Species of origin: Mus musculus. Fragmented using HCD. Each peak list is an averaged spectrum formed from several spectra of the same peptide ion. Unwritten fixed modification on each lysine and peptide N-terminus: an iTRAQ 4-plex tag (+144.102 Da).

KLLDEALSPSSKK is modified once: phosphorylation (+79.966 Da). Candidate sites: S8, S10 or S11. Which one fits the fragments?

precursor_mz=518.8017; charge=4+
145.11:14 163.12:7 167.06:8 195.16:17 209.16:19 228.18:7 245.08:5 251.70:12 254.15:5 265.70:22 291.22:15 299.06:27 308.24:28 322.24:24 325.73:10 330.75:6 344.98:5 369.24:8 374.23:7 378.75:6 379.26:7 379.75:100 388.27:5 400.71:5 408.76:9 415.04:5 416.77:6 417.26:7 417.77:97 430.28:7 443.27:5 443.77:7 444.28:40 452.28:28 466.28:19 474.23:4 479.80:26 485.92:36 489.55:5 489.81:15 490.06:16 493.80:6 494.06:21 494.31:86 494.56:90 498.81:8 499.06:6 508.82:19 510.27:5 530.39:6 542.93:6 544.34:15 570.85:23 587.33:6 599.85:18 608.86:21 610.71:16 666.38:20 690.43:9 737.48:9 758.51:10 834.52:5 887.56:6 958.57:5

Placement on S8 fits y4++ at 369.24, y5++ at 417.77 and y4 at 737.48; placement on S10 does not. For y3++ at 325.73, y5++ at 417.77 and y4 at 737.48, S8 gives a match and placement on S11 gives none. The peptide is KLLDEALS(ph)PSSKK, with the modification on S8.

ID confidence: 99%
Fragment matches: intact tag at 145.11, b1++ at 209.16, internal DE at 245.08, b2++ at 265.70, y1 at 291.22, b3++ at 322.24, y3++ at 325.73, y4++ at 369.24, b4++ at 379.75, y5-H2O++ at 408.76, y5++ at 417.77, b5++ at 444.28, y6-H3PO4++ at 452.28, b6++ at 479.80, precursor-H3PO4++++ at 494.31, precursor-H3PO4++++ iso1 at 494.56, y7-H3PO4++ at 508.82, b2 at 530.39, y8-H3PO4++ at 544.34, b8-H3PO4++ at 570.85, y9-H3PO4++ at 608.86, y10-H3PO4++ at 666.38, y4 at 737.48, b4 at 758.51, y5 at 834.52